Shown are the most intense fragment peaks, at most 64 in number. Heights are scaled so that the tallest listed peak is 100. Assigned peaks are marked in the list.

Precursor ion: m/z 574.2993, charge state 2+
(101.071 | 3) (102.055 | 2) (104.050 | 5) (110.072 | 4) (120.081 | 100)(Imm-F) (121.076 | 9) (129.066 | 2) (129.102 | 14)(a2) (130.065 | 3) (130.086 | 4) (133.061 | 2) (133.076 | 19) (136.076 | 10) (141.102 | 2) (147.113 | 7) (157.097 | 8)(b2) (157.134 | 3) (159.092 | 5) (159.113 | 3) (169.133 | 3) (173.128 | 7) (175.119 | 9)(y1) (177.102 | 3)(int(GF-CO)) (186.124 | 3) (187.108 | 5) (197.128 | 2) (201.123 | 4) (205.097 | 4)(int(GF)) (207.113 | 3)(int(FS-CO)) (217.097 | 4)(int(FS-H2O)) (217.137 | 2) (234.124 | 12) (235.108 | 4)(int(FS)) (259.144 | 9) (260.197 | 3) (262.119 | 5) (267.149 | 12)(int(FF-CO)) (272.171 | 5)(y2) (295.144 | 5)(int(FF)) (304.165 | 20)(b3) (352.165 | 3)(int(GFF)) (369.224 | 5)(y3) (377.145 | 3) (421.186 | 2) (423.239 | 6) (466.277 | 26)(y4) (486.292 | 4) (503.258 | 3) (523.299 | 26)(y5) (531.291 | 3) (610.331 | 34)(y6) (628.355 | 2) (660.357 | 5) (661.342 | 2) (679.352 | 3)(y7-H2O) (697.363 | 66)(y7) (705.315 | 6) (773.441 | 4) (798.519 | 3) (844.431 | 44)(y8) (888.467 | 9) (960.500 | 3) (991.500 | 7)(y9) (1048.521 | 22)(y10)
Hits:
1. VGFFSSGPPPR (firm)
PTMs: none
Chemical formula: C54H78N14O14
Precursor error: +1.6 ppm
Bond coverage: 10 of 10
Measured neutral mass: 1146.584 Da

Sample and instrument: organism=Nicotiana benthamiana. Experimental condition: material: leaf; extract: streptavidin-enriched biotinylated proteins; treatment: biotin labelling; method: Q Exactive HF, top7; pooled peak list. The digesting enzyme was trypsin. Note that fragments of known charge are reported as if singly charged.